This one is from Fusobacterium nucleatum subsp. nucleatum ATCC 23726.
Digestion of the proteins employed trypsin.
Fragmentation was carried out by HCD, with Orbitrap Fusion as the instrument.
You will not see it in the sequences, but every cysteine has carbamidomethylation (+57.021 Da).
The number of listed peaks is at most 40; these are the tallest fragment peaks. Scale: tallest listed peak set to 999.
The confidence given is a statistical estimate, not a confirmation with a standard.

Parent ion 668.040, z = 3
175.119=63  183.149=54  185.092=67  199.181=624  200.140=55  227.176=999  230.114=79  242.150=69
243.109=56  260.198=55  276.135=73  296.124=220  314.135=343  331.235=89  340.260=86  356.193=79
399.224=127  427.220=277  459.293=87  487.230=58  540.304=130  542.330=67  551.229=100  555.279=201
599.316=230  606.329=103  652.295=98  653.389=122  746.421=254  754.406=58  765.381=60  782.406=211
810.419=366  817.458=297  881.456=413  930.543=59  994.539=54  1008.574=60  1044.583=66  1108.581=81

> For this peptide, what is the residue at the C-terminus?
Lysine [K].

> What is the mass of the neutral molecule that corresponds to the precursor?
Neutral mass = 3 × (m/z − 1.00728) = 2001.098 Da.

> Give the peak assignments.
185.092 [internal PS]; 199.181 [a2]; 227.176 [b2]; 242.150 [internal IQ]; 243.109 [internal QN]; 260.198 [y2]; 276.135 [internal AGF]; 296.124 [internal PSE-18]; 314.135 [internal PSE]; 331.235 [y3]; 340.260 [b3]; 356.193 [internal IQN]; 427.220 [internal IPSE]; 459.293 [y4]; 542.330 [y5-64]; 555.279 [internal PSEIQ]; 606.329 [y5]; 653.389 [b6]; 746.421 [y7-64]; 810.419 [y7]; 817.458 [y8-64]; 881.456 [y8]; 930.543 [y9-64]; 994.539 [y9]; 1008.574 [b9]; 1044.583 [y10-64]; 1108.581 [y10]

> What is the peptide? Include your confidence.
ILIPSEIQNLAGFM(+15.99)QAIK
How sure: almost certain

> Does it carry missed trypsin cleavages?
Zero.

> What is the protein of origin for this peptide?
SPFH/Band 7/PHB domain protein (HMPREF0397_1662, D5REM7), residues 274 to 291.